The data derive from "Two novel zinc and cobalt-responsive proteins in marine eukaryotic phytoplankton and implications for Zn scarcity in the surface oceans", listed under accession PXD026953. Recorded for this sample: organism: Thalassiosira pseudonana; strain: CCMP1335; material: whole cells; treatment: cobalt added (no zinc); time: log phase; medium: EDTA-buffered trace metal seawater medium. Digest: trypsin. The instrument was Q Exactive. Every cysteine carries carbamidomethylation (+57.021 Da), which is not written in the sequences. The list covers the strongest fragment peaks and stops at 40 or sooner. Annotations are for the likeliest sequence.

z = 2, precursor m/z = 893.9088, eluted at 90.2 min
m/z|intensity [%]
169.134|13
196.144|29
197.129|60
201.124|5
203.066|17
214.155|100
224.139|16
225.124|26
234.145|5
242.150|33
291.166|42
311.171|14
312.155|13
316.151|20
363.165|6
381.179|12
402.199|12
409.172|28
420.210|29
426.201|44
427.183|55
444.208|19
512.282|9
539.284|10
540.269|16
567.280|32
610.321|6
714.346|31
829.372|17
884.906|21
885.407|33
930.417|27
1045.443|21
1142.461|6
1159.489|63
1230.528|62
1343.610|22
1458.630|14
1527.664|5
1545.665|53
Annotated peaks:
y2	234.145
y3	291.166
y4	420.210
y5	567.280
y6	714.346
y7	829.372
y8	930.417
y9	1045.443
y10	1159.489
y11	1230.528
y12	1343.610
y13	1458.630
y14	1545.665
b2	242.150
b4	444.208
y4-H2O	402.199
y10-NH3	1142.461
y14-H2O	1527.664
b2-H2O	224.139
b2-NH3	225.124
b3-H2O	311.171
b3-NH3	312.155
b4-H2O	426.201
b4-NH3	427.183
b5-H2O	539.284
b5-NH3	540.269
b6-H2O	610.321
a2	214.155
precursor-H2O 2+	884.906
int. IS	201.124
int. SD	203.066
int. ISD	316.151
precursor-H2O 2+ 13C	885.407
Rank 1: QISDLANDTDFFEGSK (prob. 0.99)
Mods: none
Chemical formula: C77H115N19O30
Explained intensity: 85%